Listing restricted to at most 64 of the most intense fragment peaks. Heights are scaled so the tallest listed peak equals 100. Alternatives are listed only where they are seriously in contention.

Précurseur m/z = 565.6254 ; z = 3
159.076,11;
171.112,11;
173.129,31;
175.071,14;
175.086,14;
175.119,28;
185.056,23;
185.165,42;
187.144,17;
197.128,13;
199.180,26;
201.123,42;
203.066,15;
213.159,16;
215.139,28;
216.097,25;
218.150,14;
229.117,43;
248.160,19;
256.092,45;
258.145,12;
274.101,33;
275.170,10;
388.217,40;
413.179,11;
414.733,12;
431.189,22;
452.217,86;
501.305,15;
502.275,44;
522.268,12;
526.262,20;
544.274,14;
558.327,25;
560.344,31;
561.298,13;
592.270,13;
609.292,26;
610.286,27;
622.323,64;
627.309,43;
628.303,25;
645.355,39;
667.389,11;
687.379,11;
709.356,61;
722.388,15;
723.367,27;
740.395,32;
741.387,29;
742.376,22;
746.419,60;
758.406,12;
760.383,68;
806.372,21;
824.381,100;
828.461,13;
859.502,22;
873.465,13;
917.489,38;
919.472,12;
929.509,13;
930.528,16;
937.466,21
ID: TNNTLTIIDSGIGM(ox)TK
Chance of being right: 99%
Formula: C70H123N19O27S | Precursor mass error: -0.8 ppm | Explained intensity: 44% | Backbone bonds with an ion: 9 of 15 | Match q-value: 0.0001 | Neutral mass: 1693.854 Da | Stretches of unproven order: T1-N2, N3-T4, T6-I7, G11-I12, G13-M14, T15-K16
Fragment annotation: 248.160 [y(2) +TK] | 452.217 [y(4) +GM(ox)] | 622.323 [y(6) +GI] | 709.356 [y(7) +S] | 824.381 [y(8) +D] | 937.466 [y(9) +I] | 740.395 [y(14)^2] | 216.097 [b(2) +TN] | 431.189 [b(4) +NT] | 544.274 [b(5) +L] | 758.406 [b(7) +TI] | 388.217 [y(4)-CH4SO] | 501.305 [y(5)-CH4SO] | 558.327 [y(6)-CH4SO] | 645.355 [y(7)-CH4SO] | 760.383 [y(8)-CH4SO] | 806.372 [y(8)-H2O] | 873.465 [y(9)-CH4SO] | 413.179 [b(4)-H2O] | 526.262 [b(5)-H2O] | 627.309 [b(6)-H2O] | 258.145 [SGI internal]

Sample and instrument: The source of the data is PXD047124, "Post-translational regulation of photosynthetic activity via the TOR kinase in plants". Derived from Nicotiana benthamiana. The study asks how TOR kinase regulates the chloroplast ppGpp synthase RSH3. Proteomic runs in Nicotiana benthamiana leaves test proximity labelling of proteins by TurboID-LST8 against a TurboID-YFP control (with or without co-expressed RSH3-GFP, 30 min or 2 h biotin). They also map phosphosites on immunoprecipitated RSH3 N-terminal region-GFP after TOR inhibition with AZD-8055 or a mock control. Proteins were subjected to digestion with trypsin. Spectra were acquired by HCD fragmentation; the instrument was Q Exactive.